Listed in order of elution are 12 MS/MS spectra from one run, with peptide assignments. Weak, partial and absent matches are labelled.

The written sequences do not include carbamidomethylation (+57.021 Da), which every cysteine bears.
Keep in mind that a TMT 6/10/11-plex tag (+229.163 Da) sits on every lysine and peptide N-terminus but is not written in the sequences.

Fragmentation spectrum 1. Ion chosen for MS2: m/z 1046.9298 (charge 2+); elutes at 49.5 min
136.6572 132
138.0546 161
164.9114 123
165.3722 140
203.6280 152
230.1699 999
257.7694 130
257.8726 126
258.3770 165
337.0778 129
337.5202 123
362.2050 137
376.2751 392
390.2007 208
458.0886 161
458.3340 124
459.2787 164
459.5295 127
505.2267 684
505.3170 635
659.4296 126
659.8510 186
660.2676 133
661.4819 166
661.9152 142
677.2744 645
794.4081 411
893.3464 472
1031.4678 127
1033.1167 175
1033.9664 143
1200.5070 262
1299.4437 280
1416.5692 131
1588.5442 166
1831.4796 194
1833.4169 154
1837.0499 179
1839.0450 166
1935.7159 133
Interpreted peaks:
m/z 376.2751: y1 +K
m/z 505.3170: y2 +E
m/z 794.4081: y5 +SSD
m/z 1200.5070: y8 +CMD
m/z 1416.5692: y10 +TD
m/z 390.2007: b1 +C
m/z 505.2267: b2 +D
m/z 677.2744: b4 +GD
m/z 893.3464: b6 +TD
m/z 1299.4437: b9 +CMD
m/z 1588.5442: b12 +SSD
m/z 362.2050: a1
m/z 230.1699: tag ion
Best candidate: CDGDTDCMDSSDEK (confidence 99%)
Monoisotopic mass: 2091.8437 Da
From protein: Prolow-density lipoprotein receptor-related protein 1 (Lrp1, Q91ZX7)

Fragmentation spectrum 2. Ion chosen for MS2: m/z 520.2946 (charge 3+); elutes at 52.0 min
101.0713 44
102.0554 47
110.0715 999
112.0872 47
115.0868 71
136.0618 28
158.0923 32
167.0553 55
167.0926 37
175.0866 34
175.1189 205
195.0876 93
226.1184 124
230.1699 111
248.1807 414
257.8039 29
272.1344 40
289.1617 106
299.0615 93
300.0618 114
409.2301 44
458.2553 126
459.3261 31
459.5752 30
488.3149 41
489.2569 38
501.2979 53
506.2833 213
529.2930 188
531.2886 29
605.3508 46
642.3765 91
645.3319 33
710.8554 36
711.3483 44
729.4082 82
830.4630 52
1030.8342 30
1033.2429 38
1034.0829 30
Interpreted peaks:
m/z 175.1189: y1 +R
m/z 409.2301: y3 +PH
m/z 506.2833: y4 +P
m/z 605.3508: y5 +V
m/z 830.4630: y7 +PQ
m/z 458.2553: b2 +NN
m/z 529.2930: b3 +A
m/z 642.3765: b4 +I
m/z 729.4082: b5 +S
m/z 158.0923: y1-NH3
m/z 489.2569: y4-NH3
m/z 501.2979: a3
m/z 226.1184: internal-PQ
m/z 101.0713: Q immonium
m/z 110.0715: H immonium
m/z 112.0872: R-NH3 immonium
m/z 230.1699: tag ion
Best candidate: NNAISPQVPPHR (confidence 99%)
Monoisotopic mass: 1557.8579 Da
From protein: Thrombospondin type-1 domain-containing protein 4 (Thsd4, Q3UTY6)

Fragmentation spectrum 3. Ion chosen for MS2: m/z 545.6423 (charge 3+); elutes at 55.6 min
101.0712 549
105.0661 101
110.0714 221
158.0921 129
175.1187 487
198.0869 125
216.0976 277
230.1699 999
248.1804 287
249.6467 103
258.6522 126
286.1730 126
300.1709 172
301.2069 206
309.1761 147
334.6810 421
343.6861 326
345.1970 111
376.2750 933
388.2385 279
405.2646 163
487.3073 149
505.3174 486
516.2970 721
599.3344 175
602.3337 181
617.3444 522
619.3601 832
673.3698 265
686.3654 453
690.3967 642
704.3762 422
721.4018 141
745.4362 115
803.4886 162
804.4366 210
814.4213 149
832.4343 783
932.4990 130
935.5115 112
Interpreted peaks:
m/z 376.2750: y1 +K
m/z 505.3174: y2 +E
m/z 619.3601: y3 +N
m/z 690.3967: y4 +A
m/z 803.4886: y5 +L
m/z 301.2069: b1 +A
m/z 388.2385: b2 +S
m/z 516.2970: b3 +Q
m/z 617.3444: b4 +T
m/z 704.3762: b5 +S
m/z 832.4343: b6 +Q
m/z 487.3073: y2-H2O
m/z 602.3337: y3-NH3
m/z 673.3698: y4-NH3
m/z 599.3344: b4-H2O
m/z 686.3654: b5-H2O
m/z 814.4213: b6-H2O
m/z 804.4366: a6
m/z 198.0869: internal-SQ-H2O
m/z 216.0976: internal-SQ
m/z 101.0712: Q immonium
m/z 230.1699: tag ion
Best candidate: ASQTSQLANEK (confidence 99%)
Monoisotopic mass: 1633.9041 Da
From protein: Rho-associated protein kinase 1 (Rock1, P70335)

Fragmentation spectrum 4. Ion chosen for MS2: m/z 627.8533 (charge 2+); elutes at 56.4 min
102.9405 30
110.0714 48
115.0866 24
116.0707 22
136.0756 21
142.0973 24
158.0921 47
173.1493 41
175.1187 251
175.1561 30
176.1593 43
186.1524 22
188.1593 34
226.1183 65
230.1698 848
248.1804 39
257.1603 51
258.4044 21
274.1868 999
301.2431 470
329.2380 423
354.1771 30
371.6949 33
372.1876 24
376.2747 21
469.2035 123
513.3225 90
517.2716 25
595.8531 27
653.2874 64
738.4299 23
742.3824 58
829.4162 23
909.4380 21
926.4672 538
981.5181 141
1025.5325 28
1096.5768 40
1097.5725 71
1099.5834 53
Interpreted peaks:
m/z 175.1187: y1 +R
m/z 274.1868: y2 +V
m/z 517.2716: y5 +GAD
m/z 742.3824: y7 +PQ
m/z 371.6949: y7^2
m/z 829.4162: y8 +S
m/z 926.4672: y9 +P
m/z 329.2380: b1 +V
m/z 513.3225: b3 +PS
m/z 738.4299: b5 +PQ
m/z 981.5181: b8 +GAD
m/z 158.0921: y1-NH3
m/z 257.1603: y2-NH3
m/z 372.1876: y3-NH3
m/z 909.4380: y9-NH3
m/z 301.2431: a1
m/z 226.1183: internal-PQ
m/z 354.1771: internal-PQGA
m/z 469.2035: internal-PQGAD
m/z 230.1698: tag ion
Best candidate: VPSPQGADVR (confidence 99%)
Monoisotopic mass: 1253.6931 Da
From protein: Serine/threonine-protein kinase ULK1 (Ulk1, O70405)

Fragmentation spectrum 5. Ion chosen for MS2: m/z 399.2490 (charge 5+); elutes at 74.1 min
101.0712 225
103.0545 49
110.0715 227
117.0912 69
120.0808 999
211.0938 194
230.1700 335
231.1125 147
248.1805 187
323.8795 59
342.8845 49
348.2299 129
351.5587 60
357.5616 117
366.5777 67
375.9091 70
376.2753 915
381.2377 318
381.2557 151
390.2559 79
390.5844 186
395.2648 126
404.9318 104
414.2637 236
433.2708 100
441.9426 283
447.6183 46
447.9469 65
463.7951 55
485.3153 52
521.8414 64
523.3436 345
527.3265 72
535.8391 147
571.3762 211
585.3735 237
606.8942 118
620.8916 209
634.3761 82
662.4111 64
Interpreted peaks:
m/z 376.2753: y1 +K
m/z 523.3436: y2 +F
m/z 485.3153: b4^2
m/z 323.8795: b4^3
m/z 535.8391: b5^2 +T
m/z 357.5616: b5^3
m/z 585.3735: b6^2 +V
m/z 390.5844: b6^3
m/z 620.8916: b7^2 +A
m/z 414.2637: b7^3
m/z 447.9469: b8^3 +T
m/z 634.3761: y3-NH3
m/z 527.3265: b5-NH3^2
m/z 662.4111: b8-H2O^2
m/z 101.0712: Q immonium
m/z 120.0808: F immonium
m/z 230.1700: tag ion
Best candidate: KRPETVATQFK (confidence 99%)
Monoisotopic mass: 1991.2136 Da
From protein: Unconventional myosin-Ic (Myo1c, Q9WTI7)

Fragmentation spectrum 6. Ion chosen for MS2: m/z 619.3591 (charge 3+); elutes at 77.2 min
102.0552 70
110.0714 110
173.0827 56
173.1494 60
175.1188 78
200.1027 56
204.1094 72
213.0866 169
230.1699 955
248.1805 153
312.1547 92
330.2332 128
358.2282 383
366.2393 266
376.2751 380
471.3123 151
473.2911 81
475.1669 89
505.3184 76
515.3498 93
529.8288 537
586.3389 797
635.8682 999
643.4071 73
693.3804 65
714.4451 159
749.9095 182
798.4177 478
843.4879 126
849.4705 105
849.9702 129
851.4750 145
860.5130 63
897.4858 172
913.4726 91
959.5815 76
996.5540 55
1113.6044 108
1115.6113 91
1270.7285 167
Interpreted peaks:
m/z 376.2751: y1 +K
m/z 366.2393: y4^2 +AQR
m/z 860.5130: y5 +E
m/z 959.5815: y6 +V
m/z 529.8288: y7^2 +V
m/z 1270.7285: y9 +PD
m/z 635.8682: y9^2
m/z 693.3804: y10^2 +D
m/z 358.2282: b1 +Q
m/z 471.3123: b2 +I
m/z 586.3389: b3 +D
m/z 798.4177: b5 +PD
m/z 897.4858: b6 +V
m/z 996.5540: b7 +V
m/z 515.3498: y2-NH3
m/z 643.4071: y3-NH3
m/z 714.4451: y4-NH3
m/z 843.4879: y5-NH3
m/z 330.2332: a1
m/z 200.1027: internal-AQ
m/z 213.0866: internal-DP
m/z 312.1547: internal-PDV
m/z 102.0552: E immonium
m/z 230.1699: tag ion
Best candidate: QIDPDVVEAQRK (confidence 99%)
Monoisotopic mass: 1855.0569 Da
From protein: Deubiquitinating protein VCPIP1 (Vcpip1, Q8CDG3)

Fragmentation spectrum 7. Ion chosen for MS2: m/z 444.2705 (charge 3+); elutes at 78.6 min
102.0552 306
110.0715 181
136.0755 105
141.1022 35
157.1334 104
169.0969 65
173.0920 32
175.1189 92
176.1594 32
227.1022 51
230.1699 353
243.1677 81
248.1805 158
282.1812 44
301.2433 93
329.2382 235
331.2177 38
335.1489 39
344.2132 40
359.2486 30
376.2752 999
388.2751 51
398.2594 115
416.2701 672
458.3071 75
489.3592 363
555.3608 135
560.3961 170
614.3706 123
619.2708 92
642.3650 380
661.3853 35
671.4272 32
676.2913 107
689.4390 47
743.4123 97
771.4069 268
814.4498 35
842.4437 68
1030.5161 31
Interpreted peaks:
m/z 376.2752: y1 +K
m/z 489.3592: y2 +I
m/z 560.3961: y3 +A
m/z 689.4390: y4 +E
m/z 329.2382: b1 +V
m/z 416.2701: b2 +S
m/z 642.3650: b4 +PE
m/z 771.4069: b5 +E
m/z 842.4437: b6 +A
m/z 359.2486: y1-NH3
m/z 671.4272: y4-H2O
m/z 398.2594: b2-H2O
m/z 301.2433: a1
m/z 388.2751: a2
m/z 614.3706: a4
m/z 743.4123: a5
m/z 814.4498: a6
m/z 227.1022: internal-PE
m/z 102.0552: E immonium
m/z 230.1699: tag ion
Best candidate: VSPEEAIK (confidence 99%)
Monoisotopic mass: 1329.7910 Da
From protein: Eukaryotic translation initiation factor 2 subunit 1 (Eif2s1, Q6ZWX6)

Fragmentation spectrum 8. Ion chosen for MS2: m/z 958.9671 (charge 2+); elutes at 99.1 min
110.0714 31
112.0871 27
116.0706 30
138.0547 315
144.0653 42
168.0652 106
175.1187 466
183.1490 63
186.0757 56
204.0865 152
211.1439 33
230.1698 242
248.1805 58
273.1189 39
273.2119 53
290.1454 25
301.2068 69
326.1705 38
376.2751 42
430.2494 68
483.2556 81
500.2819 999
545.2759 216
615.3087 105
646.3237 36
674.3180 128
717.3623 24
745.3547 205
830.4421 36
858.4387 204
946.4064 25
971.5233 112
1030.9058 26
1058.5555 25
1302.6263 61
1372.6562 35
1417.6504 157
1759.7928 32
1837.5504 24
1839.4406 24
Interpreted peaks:
m/z 175.1187: y1 +R
m/z 290.1454: y2 +D
m/z 500.2819: y4 +PI
m/z 615.3087: y5 +D
m/z 946.4064: y8 +SED
m/z 1372.6562: y12
m/z 301.2068: b1 +A
m/z 430.2494: b2 +E
m/z 545.2759: b3 +D
m/z 674.3180: b4 +E
m/z 745.3547: b5 +A
m/z 858.4387: b6 +L
m/z 971.5233: b7 +L
m/z 1058.5555: b8 +S
m/z 1302.6263: b10 +ED
m/z 1417.6504: b11 +D
m/z 273.1189: y2-NH3
m/z 483.2556: y4-NH3
m/z 273.2119: a1
m/z 646.3237: a4
m/z 717.3623: a5
m/z 830.4421: a6
m/z 183.1490: internal-PI-CO
m/z 211.1439: internal-PI
m/z 326.1705: internal-DPI
m/z 112.0871: R-NH3 immonium
m/z 230.1698: tag ion
Best candidate: AEDEALLSEDDPIDR (confidence 99%)
Monoisotopic mass: 1915.9214 Da
From protein: Neurogenic locus notch homolog protein 2 (Notch2, O35516)

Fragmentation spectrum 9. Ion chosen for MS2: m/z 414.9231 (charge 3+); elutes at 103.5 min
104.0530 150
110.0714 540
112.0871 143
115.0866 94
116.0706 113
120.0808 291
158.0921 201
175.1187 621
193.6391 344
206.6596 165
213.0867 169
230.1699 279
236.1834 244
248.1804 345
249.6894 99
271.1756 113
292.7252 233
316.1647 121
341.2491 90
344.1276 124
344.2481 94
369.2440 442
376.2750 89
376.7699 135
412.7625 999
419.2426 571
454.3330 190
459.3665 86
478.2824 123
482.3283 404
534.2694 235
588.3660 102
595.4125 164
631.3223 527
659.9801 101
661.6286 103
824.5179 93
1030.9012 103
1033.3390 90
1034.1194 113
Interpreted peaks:
m/z 175.1187: y1 +R
m/z 419.2426: y3 +ML
m/z 534.2694: y4 +D
m/z 631.3223: y5 +P
m/z 316.1647: y5^2
m/z 193.6391: b1^2 +R
m/z 824.5179: b5
m/z 412.7625: b5^2
m/z 478.2824: b6^2 +M
m/z 158.0921: y1-NH3
m/z 271.1756: y2-NH3
m/z 482.3283: b2-NH3
m/z 595.4125: b3-NH3
m/z 213.0867: internal-PD
m/z 344.1276: internal-PDM
m/z 104.0530: M immonium
m/z 112.0871: R-NH3 immonium
m/z 230.1699: tag ion
Best candidate: RLLPDMLR (confidence 99%)
Monoisotopic mass: 1241.7481 Da

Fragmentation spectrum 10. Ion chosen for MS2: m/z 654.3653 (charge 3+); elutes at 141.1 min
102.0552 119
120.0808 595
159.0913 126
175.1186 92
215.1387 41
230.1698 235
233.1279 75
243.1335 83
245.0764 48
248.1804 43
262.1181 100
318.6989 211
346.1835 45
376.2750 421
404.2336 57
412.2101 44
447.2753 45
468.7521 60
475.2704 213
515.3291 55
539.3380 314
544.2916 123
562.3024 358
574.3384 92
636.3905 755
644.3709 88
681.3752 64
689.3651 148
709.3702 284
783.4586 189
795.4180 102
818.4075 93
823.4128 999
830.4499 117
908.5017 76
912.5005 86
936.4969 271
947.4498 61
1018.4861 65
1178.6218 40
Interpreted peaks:
m/z 376.2750: y1 +K
m/z 539.3380: y2 +Y
m/z 636.3905: y3 +P
m/z 318.6989: y3^2
m/z 783.4586: y4 +F
m/z 912.5005: y5 +E
m/z 404.2336: b2 +SS
m/z 475.2704: b3 +A
m/z 562.3024: b4 +S
m/z 709.3702: b5 +F
m/z 823.4128: b6 +N
m/z 936.4969: b7 +I
m/z 1178.6218: b9 +IE
m/z 544.2916: b4-H2O
m/z 447.2753: a3
m/z 681.3752: a5
m/z 795.4180: a6
m/z 908.5017: a7
m/z 215.1387: internal-IE-CO
m/z 243.1335: internal-IE
m/z 262.1181: internal-FN
m/z 102.0552: E immonium
m/z 120.0808: F immonium
m/z 230.1698: tag ion
Best candidate: SSASFNIIEFPYK (confidence 99%)
Monoisotopic mass: 1960.0712 Da
From protein: Integrin alpha-V (Itgav, P43406)

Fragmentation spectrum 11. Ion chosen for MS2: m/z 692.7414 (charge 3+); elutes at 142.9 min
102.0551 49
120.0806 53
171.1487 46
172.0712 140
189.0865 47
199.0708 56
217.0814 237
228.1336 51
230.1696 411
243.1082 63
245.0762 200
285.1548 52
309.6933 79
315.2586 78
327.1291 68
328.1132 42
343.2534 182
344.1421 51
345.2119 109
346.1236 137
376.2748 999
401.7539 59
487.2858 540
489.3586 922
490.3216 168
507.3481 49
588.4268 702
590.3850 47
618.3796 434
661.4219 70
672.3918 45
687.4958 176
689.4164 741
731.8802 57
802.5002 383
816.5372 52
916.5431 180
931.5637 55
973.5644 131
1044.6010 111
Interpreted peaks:
m/z 376.2748: y1 +K
m/z 489.3586: y2 +L
m/z 588.4268: y3 +V
m/z 687.4958: y4 +V
m/z 816.5372: y5 +E
m/z 931.5637: y6 +D
m/z 343.2534: b1 +I
m/z 490.3216: b2 +F
m/z 618.3796: b3 +Q
m/z 689.4164: b4 +A
m/z 802.5002: b5 +L
m/z 916.5431: b6 +N
m/z 973.5644: b7 +G
m/z 1044.6010: b8 +A
m/z 672.3918: b4-NH3
m/z 315.2586: a1
m/z 590.3850: a3
m/z 661.4219: a4
m/z 172.0712: internal-NG
m/z 189.0865: internal-TD-CO
m/z 199.0708: internal-TD-H2O
m/z 217.0814: internal-TD
m/z 228.1336: internal-LN
m/z 243.1082: internal-NGA
m/z 245.0762: internal-DE
m/z 285.1548: internal-LNG
m/z 328.1132: internal-TDE-H2O
m/z 344.1421: internal-DEV
m/z 346.1236: internal-TDE
m/z 102.0551: E immonium
m/z 120.0806: F immonium
m/z 230.1696: tag ion
Best candidate: IFQALNGATDEVVLK (confidence 99%)
Monoisotopic mass: 2075.2032 Da
From protein: Procollagen-lysine,2-oxoglutarate 5-dioxygenase 2 (Plod2, Q9R0B9)

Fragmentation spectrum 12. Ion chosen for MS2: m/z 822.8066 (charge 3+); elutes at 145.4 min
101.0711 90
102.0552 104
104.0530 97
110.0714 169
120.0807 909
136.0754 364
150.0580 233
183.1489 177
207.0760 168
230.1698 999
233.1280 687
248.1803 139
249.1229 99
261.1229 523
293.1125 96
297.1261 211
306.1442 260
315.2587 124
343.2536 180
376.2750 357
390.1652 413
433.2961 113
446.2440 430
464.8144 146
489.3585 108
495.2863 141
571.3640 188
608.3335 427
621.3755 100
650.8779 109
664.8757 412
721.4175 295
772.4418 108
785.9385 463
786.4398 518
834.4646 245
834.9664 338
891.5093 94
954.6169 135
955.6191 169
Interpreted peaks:
m/z 376.2750: y1 +K
m/z 343.2536: b1 +I
m/z 571.3640: b3 +ID
m/z 315.2587: a1
m/z 101.0711: Q immonium
m/z 102.0552: E immonium
m/z 104.0530: M immonium
m/z 136.0754: Y immonium
m/z 230.1698: tag ion
Best candidate: IIDYSQMDELALLSLRK (confidence 60%)

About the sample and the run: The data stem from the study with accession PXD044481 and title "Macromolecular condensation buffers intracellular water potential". Sample: Mus musculus. Primary mouse lung fibroblasts were adapted for two weeks to different temperatures and medium osmolarities to study proteome and phosphoproteome adaptation to changes in water potential. Ten samples (five conditions in duplicate) were TMT-labelled, pooled and fractionated. Recorded for this sample: material: primary lung fibroblasts; tmt channels: control, hypoosmotic, hyperosmotic, low temperature, high temperature (duplicates) mixed in one run. The proteins were cleaved with trypsin. Fragmentation by HCD; spectra measured on Q Exactive.